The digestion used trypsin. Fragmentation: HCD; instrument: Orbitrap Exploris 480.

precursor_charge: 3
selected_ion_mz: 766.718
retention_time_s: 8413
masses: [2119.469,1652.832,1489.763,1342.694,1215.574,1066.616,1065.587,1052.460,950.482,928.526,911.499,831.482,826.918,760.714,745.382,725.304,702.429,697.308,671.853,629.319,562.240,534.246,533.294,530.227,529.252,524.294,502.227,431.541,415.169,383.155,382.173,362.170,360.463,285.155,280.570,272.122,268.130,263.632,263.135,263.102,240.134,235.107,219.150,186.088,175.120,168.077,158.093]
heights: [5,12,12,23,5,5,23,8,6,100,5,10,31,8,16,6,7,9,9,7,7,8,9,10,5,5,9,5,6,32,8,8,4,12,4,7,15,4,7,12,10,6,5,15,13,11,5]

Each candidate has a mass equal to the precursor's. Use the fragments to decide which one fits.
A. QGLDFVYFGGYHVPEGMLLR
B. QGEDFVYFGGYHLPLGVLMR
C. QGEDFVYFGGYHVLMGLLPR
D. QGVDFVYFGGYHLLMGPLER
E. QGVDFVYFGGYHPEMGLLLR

E, peptide QGVDFVYFGGYHPEMGLLLR. Ion types: b and y; matched: 2 for A, 2 for B, 2 for C, 12 for D and 14 for E.

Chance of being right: 0.99
Fragment matches: 175.120 is y1, 702.429 is y6, 831.482 is y7, 928.526 is y8, 1065.587 is y9, 533.294 is y9^2+, 1342.694 is y12, 671.853 is y12^2+, 1489.763 is y13, 745.382 is y13^2+, 1652.832 is y14, 826.918 is y14^2+, 186.088 is b2, 285.155 is b3, 911.499 is y8-17, 524.294 is y9-18^2+, 168.077 is b2-18, 268.130 is b3-17, 382.173 is b4-18, 383.155 is b4-17, 530.227 is b5-17, 158.093 is a2, 760.714 is parent-18^3+, 235.107 is int. DF-28, 263.102 is int. DF, 272.122 is int. GVD, 362.170 is int. VDF, 415.169 is int. GGYH